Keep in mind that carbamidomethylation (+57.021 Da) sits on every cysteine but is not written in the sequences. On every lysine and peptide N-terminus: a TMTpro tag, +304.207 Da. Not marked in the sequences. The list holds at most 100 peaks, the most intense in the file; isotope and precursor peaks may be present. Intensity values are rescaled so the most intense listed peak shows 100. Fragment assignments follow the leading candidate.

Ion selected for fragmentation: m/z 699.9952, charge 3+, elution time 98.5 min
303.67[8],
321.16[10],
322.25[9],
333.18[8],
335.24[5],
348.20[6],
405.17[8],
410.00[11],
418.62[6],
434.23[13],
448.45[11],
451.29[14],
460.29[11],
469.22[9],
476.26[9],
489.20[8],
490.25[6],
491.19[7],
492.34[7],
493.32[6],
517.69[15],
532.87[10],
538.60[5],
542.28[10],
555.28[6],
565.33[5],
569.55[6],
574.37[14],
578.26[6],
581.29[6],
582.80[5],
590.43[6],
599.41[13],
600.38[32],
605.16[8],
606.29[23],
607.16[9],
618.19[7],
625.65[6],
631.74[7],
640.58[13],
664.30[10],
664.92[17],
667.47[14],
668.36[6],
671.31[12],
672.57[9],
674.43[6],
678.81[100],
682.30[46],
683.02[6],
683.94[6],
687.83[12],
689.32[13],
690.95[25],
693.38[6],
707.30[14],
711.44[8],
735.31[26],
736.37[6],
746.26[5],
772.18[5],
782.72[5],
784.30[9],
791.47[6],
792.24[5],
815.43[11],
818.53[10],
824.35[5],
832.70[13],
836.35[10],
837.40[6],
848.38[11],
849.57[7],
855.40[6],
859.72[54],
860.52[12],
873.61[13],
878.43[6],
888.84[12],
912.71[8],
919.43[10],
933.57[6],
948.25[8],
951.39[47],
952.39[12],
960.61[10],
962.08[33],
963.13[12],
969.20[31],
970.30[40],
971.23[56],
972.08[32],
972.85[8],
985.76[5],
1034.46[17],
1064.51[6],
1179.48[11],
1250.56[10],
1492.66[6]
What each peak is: y3 (469.22) | y4 (606.29) | y4^2 (303.67) | y5 (735.31) | y6 (848.38) | y7 (919.43) | y7^2 (460.29) | y8 (1034.46) | y8^2 (517.69) | y9^2 (574.37) | y10^2 (631.74) | b1 (434.23) | b2 (491.19) | b3 (578.26) | b4 (707.30) | b5 (836.35) | b6 (951.39) | b7 (1064.51) | b7^2 (532.87) | b8 (1179.48) | b8^2 (590.43) | b9 (1250.56) | b10^2 (682.30) | b11 (1492.66) | b12^2 (815.43) | b13^2 (888.84) | b14^2 (962.08) | y9-H2O^2 (565.33) | b4-H2O (689.32) | b8-H2O^2 (581.29) | y7-H2O^2 or y3-H2O (451.29) | y4 iso1 (607.16) | y5 iso1 (736.37) | b5 iso1 (837.40) | y6 iso1 (849.57) | b6 iso1 (952.39)
Suggested sequence: EGSEEDLDALEHM(+15.99)FR
Confidence in the match: near certain
Mods: oxidation on M13; Chemical formula: C82[13C]7H137N21[15N]2O33S; Calculated mass: 2096.9645 Da; Precursor error: -0.4 ppm; Share of listed intensity explained: 36%; Cleavages seen: 14 of 14; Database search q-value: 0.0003; Taxon: Homo sapiens; Observed mass: 2096.964 Da; Order not shown by the fragments: none

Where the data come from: Sample from Homo sapiens. Recorded for this sample: strain: HEK293; material: streptavidin pulldown of cell lysate; extract: biotinylated proteins (BASU proximity labelling, streptavidin enrichment); mixed conditions: ZIKV sfRNA-BoxB or control RNA motif, Zika virus or mock infection. Peptides were produced with trypsin as the protease. Fragmentation was carried out by CID, with Q Exactive HF as the instrument. Low-resolution MS/MS; allow 0.5 m/z on fragment masses.